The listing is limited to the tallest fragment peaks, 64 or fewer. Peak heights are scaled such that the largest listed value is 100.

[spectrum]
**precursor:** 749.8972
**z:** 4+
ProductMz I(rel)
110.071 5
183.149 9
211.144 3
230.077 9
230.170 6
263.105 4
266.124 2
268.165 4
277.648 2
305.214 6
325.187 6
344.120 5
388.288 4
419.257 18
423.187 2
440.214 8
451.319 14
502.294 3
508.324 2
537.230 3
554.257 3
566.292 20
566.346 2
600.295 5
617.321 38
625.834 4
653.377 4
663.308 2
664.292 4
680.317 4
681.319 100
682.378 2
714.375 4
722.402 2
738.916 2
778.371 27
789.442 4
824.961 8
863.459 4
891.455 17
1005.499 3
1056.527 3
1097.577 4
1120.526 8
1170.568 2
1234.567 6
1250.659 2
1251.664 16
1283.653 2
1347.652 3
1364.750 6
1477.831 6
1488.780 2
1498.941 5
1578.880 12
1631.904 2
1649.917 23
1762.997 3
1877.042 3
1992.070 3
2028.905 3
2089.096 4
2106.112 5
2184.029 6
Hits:
- [TMTpro]-NM[Oxidation]DPLNDNIATLLHQSSDK[TMTpro]FV	99%
Calculated mass: 2995.5570 Da | Precursor error: +0.9 ppm | Protein match: Myosin-9 (Myh9, Q8VDD5) | Residues: 588-608 | Cleavage: one end was not made by the enzyme
Peak identities:
y8 1251.664
y9 1364.750
y10 1477.831
y11 1578.880
y12 1649.917
y13 1762.997
y14 1877.042
y15 1992.070
y16 2106.112
b1 419.257
b2 566.292
b3 681.319
b4 778.371
b5 891.455
b6 1005.499
b7 1120.526
b8 1234.567
b9 1347.652
y7-NH3 1097.577
y12-H2O 1631.904
y16-NH3 2089.096
b2-CH4SO 502.294
b3-CH4SO 617.321
b3-H2O 663.308
b3-NH3 664.292
b4-CH4SO 714.375
b7-CH4SO 1056.527
b8-CH4SO 1170.568
b9-CH4SO 1283.653
a5 863.459
PL-CO internal 183.149
PL internal 211.144
ND internal 230.077
HQ internal 266.124
PLN internal 325.187
NDN internal 344.120
DPLN internal 440.214
PLNDN internal 554.257
SSDK[TMTpro] internal 722.402
immonium H 110.071
whole tag 305.214

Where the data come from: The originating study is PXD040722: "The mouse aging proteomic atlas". Species: Mus musculus. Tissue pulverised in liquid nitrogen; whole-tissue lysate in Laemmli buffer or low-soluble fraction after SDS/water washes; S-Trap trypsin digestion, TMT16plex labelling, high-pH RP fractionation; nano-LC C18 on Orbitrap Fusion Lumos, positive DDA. Conditions of this sample: strain: C57BL/6J; genotype: wild type; mixed in run: ages 6, 15, 24 and 30 months. The proteins underwent trypsin digestion. Recorded on Orbitrap Fusion Lumos.